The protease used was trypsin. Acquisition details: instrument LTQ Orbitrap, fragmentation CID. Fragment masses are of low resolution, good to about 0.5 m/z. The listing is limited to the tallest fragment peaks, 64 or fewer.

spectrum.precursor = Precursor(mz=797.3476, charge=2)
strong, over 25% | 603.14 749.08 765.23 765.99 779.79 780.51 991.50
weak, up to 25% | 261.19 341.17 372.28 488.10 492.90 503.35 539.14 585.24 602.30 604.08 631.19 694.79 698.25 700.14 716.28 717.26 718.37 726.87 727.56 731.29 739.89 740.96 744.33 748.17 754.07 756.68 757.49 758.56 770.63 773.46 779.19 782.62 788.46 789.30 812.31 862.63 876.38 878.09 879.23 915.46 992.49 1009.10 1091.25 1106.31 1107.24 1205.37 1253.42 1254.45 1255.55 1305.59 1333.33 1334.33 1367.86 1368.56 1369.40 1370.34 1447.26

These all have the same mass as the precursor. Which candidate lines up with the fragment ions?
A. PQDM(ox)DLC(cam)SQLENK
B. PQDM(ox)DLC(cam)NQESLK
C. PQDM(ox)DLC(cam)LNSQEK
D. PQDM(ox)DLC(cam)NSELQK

(A)
Matched b and y ions stand at 18 for A, 15 for B, 13 for C and 14 for D.

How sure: very high, 99%
Annotation: 261.19 is y2, 341.17 is b3, 372.28 is y3-H2O, 488.10 is b4, 503.35 is y4, 585.24 is b5-H2O, 603.14 is b5, 604.08 is b5 13C, 631.19 is y5, 698.25 is b6-H2O, 716.28 is b6, 717.26 is b6 13C, 718.37 is y6, 749.08 is y12++, 788.46 is precursor-H2O++, 876.38 is b7, 878.09 is y7, 879.23 is y7 13C, 991.50 is y8, 992.49 is y8 13C, 1091.25 is b9, 1106.31 is y9, 1107.24 is y9 13C, 1253.42 is y10, 1254.45 is y10 13C, 1305.59 is a11, 1333.33 is b11, 1334.33 is b11 13C, 1368.56 is y11, 1369.40 is y11 13C